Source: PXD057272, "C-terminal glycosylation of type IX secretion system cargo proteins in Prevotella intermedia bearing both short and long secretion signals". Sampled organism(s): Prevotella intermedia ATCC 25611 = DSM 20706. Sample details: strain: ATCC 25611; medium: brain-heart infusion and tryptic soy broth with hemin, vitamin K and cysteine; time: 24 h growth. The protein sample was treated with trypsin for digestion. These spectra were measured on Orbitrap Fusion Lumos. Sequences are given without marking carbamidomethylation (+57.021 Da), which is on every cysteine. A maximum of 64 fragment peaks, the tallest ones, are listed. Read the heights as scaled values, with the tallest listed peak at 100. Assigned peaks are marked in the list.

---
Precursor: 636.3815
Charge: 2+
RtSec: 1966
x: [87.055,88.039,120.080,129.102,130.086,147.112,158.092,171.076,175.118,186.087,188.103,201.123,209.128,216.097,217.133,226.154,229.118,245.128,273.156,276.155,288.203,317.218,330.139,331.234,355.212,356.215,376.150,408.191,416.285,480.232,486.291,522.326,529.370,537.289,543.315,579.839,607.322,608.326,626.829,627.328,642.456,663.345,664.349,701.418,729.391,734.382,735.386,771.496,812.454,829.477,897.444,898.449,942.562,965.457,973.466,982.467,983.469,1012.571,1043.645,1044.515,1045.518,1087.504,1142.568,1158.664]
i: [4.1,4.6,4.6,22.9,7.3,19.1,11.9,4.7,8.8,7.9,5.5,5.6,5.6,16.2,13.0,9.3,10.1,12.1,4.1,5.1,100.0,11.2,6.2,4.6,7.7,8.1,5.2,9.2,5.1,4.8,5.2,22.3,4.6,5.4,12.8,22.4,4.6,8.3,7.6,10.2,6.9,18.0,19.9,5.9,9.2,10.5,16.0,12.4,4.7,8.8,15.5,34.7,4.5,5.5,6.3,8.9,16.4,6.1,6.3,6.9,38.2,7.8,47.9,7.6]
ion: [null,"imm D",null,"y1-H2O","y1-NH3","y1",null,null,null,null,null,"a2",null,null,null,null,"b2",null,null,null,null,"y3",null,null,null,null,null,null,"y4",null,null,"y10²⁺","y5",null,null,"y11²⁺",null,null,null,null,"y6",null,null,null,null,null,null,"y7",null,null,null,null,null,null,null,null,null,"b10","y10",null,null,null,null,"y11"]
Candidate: IDSGKELIVGIK
Conf.: confident, 99%
Formula: C57H102N14O18
Theoretical neutral mass: 1270.7497 Da
Mass error: -0.9 ppm
Matched intensity: 23%
Cleavages seen: 9 of 11
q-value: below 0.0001
Observed mass: 1270.748 Da
Order taken from the database: S3-K5
Probable co-eluting peptide: KPFYAPYDIR [z=2] - y1 175.118, b2 226.154, y2 288.203, b5 607.322, y5 663.345, y6 734.382, y7 897.444, b8 982.467, y8 1044.515